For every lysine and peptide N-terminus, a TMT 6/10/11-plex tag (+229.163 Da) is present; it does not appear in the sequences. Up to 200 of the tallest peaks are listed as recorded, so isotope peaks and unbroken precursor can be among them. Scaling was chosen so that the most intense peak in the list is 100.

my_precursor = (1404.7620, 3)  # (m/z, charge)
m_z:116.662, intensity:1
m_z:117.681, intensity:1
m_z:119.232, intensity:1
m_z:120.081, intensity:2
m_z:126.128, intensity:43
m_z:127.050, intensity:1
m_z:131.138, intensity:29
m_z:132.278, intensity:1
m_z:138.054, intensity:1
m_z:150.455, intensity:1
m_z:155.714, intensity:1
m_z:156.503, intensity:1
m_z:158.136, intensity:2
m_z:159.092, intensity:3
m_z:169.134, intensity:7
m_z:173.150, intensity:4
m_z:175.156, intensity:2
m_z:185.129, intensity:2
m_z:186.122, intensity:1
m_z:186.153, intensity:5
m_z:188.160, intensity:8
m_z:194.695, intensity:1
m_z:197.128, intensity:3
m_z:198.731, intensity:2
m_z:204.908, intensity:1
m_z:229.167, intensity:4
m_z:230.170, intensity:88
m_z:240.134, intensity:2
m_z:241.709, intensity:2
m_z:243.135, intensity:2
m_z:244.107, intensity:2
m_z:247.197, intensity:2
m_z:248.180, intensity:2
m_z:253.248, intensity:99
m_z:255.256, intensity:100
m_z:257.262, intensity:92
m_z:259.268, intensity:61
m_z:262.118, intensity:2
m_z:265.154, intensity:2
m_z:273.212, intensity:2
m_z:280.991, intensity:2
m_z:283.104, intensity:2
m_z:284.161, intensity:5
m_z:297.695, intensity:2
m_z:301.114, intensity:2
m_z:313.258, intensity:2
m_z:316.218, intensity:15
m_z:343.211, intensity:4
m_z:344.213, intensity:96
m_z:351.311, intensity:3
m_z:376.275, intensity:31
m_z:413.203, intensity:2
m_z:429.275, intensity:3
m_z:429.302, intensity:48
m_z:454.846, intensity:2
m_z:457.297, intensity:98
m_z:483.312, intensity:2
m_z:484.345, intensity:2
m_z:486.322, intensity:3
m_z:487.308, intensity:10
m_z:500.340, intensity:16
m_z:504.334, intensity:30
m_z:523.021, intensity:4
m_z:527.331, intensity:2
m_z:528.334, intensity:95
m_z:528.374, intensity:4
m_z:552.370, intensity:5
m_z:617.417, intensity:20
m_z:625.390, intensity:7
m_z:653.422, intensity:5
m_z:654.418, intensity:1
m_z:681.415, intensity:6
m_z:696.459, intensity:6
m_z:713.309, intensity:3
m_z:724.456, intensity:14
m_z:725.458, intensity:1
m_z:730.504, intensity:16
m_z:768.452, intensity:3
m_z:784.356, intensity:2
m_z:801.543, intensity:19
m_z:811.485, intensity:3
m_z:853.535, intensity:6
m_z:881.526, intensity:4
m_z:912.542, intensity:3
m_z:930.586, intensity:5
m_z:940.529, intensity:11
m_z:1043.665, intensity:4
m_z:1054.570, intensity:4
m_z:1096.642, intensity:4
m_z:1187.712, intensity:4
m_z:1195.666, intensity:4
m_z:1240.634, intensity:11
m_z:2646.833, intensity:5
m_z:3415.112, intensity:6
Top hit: NLAPVSEGGGEPPKESLGWAIDTNFGSLEALIQK
Match confidence: 0.99
PTMs: only the fixed ones
Calculated mass: 4211.2723 Da
Precursor mass error: -1.9 ppm
Explained intensity: 62%
Bonds covered: 17 of 33
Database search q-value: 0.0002
Neutral mass: 4211.264 Da
Stretches of unproven order: G10-E11, P12-F25, G26-S27
Matched peaks: immonium F 120.08, reporter 126.13, reporter 131.14, immonium W 159.09, internal PV-CO 169.13, internal LA 185.13, internal PV 197.13, tag ion 230.17, internal LE 243.14, internal GW 244.11, internal NF 262.12, internal PVS 284.16, internal EGGG 301.11, a(1) 316.22, b(1) 344.21, y(1) 376.28, internal PVSE 413.20, a(2) 429.30, b(2) 457.30, y(2)-H2O 486.32, y(2)-NH3 487.31, a(3) 500.34, y(2) 504.33, b(3) 528.33, internal PPK 552.37, y(3) 617.42, b(4) 625.39, internal EPPK 681.42, a(5) 696.46, b(5) 724.46, b(5) 13C 725.46, y(4) 730.50, y(5) 801.54, b(6) 811.49, internal PPKESL 881.53, y(6) 930.59, b(7) 940.53, y(7) 1043.67, b(9) 1054.57, y(9) 1187.71, b(11) 1240.63

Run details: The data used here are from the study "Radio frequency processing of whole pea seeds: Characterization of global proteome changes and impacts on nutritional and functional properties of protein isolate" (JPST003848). The specimen is from Lathyrus oleraceus subsp. oleraceus. Conditions of this sample: material: seed protein isolate. Protein cleavage by trypsin. Data were collected on Q Exactive.